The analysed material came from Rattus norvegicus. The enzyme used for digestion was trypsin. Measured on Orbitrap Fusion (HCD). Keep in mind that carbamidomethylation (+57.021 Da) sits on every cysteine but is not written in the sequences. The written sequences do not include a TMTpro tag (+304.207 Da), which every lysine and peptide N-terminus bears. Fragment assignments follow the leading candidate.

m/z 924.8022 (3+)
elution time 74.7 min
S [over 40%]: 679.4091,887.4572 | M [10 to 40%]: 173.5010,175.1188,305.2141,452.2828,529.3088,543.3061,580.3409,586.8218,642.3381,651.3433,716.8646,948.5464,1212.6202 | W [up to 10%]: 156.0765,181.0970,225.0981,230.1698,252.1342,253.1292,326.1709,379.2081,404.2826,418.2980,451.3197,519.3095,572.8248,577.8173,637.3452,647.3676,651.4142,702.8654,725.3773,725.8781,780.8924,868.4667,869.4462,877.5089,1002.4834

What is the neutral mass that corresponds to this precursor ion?
Taking the proton mass 1.00728 off the m/z and then multiplying by 3 gives 2771.385 Da.

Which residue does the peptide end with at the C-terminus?
The residue is arginine (R).

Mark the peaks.
- 175.1188: y1
- 887.4572: y9
- 1002.4834: y10
- 1212.6202: y12
- 452.2828: b1
- 580.3409: b2
- 679.4091: b3
- 877.5089: b5
- 948.5464: b6
- 543.3061: b7²⁺
- 586.8218: b8²⁺
- 651.3433: b9²⁺
- 716.8646: b10²⁺
- 780.8924: b11²⁺
- 869.4462: y9-H2O
- 577.8173: b8-H2O²⁺
- 642.3381: b9-H2O²⁺
- 651.4142: a3
- 225.0981: int. HS
- 326.1709: int. PLD
- 305.2141: tag ion

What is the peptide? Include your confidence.
FQVPTAHSEMQPLDPAAASISDR
Probability: 0.99

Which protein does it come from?
Family with sequence similarity 219, member A (Fam219a, D4AAI7), residues 8 to 30.

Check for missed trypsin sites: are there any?
There are none.

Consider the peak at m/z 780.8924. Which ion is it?
m/z 780.8924 represents b11²⁺, namely the first 11 residues (FQVPTAHSEMQ), charge 2+.